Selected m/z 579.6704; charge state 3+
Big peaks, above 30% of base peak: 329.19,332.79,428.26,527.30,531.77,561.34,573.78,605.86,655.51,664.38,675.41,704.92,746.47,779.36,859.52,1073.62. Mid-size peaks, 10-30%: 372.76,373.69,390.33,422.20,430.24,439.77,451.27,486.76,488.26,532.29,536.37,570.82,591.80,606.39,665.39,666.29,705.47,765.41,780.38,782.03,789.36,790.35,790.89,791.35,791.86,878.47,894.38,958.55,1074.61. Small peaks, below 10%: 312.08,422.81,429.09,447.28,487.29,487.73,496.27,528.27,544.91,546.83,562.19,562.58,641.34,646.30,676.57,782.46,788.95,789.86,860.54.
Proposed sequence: [+304.2071]-AALDALVDHVVPGR (confidence 0.99)
Molecular formula: C71[13C]7H130N20[15N]2O22
Theoretical neutral mass: 1735.9906 Da
Precursor mass error: -0.7 ppm
Explained intensity: 71%
Cleavages seen: 10 of 13
Source protein: Pyridoxamine 5'-phosphate oxidase (KY5_1090, A0A291Q3L3)
Measured neutral mass: 1735.989 Da
Order not fixed by the main ion series: A1-A2, L3-D4, P12-G13
Identified fragments: b10++ at 655.51; b11++ at 704.92; y10++ at 531.77; y4+ at 428.26; b4+ at 675.41; y7+ at 779.36; y3+ at 329.19; b5+ at 746.47; b9++ at 605.86; y5+ at 527.30; y6++ at 332.79; parent-H2O+++ at 573.78; y6+ at 664.38; b8+ at 1073.62; b6+ at 859.52; y7++ at 390.33; y8+ at 878.47; y8++ at 439.77; b7+ at 958.55; y7+ M+1 at 780.38; b8+ M+1 at 1074.61; b13++ at 782.03; y6+ M+1 at 665.39; y5+ M+1 at 528.27; y9++ at 496.27; b2+ at 447.28; b6+ M+1 at 860.54; y9-H2O++ at 487.29; y4+ M+1 at 429.09; b4+ M+1 at 676.57; y3-NH3+ at 312.08

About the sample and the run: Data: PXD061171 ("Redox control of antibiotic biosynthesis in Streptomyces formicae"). organism=Streptomyces formicae. Recorded for this sample: material: whole-cell biomass; medium: SFM agar; time: 5 days growth. Peptides were generated by digestion with trypsin. Acquisition: CID on Orbitrap Eclipse. Fragment masses are of low resolution, good to about 0.5 m/z.